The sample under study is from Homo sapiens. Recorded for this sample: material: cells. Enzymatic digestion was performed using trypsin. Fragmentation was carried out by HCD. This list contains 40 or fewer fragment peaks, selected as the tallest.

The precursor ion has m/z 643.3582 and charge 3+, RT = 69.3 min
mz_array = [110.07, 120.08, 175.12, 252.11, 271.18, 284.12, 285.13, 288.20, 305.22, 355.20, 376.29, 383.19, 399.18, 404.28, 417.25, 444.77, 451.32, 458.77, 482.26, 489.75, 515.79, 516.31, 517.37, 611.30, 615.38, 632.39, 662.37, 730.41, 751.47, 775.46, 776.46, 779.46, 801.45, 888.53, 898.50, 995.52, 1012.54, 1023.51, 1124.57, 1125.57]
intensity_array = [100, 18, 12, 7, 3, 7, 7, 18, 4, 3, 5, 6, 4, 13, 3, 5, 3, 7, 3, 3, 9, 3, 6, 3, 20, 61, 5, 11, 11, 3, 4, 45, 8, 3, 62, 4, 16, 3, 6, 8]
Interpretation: (tmtpro)-VIDFHNPADVVEIR
Conf.: almost certain, 99%
Formula: C81[13C]7H139N21[15N]2O25; Calculated mass: 1927.0488 Da; Precursor error: +2.1 ppm; Bond coverage: 13 of 13; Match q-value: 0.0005; From protein: Peptidyl-prolyl cis-trans isomerase FKBP10 (FKBP10, Q96AY3); Residues: 370-383; Organism: Homo sapiens; Neutral mass: 1927.053 Da; Residues the ladder does not order: none
What each peak is:
| m/z | ion |
|---|---|
| 110.07 | imm H |
| 120.08 | imm F |
| 175.12 | y(1) |
| 252.11 | int. HN |
| 271.18 | y(2)-NH3 |
| 284.12 | int. PAD |
| 285.13 | int. FH |
| 288.20 | y(2) |
| 305.22 | cleaved tag |
| 376.29 | a(1) |
| 383.19 | int. PADV |
| 399.18 | int. FHN |
| 404.28 | b(1) |
| 417.25 | y(3) |
| 458.77 | b(5)++ |
| 482.26 | int. PADVV |
| 515.79 | b(6)++ |
| 516.31 | y(4) |
| 517.37 | b(2) |
| 611.30 | int. PADVVE |
| 615.38 | y(5) |
| 632.39 | b(3) |
| 730.41 | y(6) |
| 751.47 | a(4) |
| 779.46 | b(4) |
| 801.45 | y(7) |
| 898.50 | y(8) |
| 995.52 | y(9)-NH3 |
| 1012.54 | y(9) |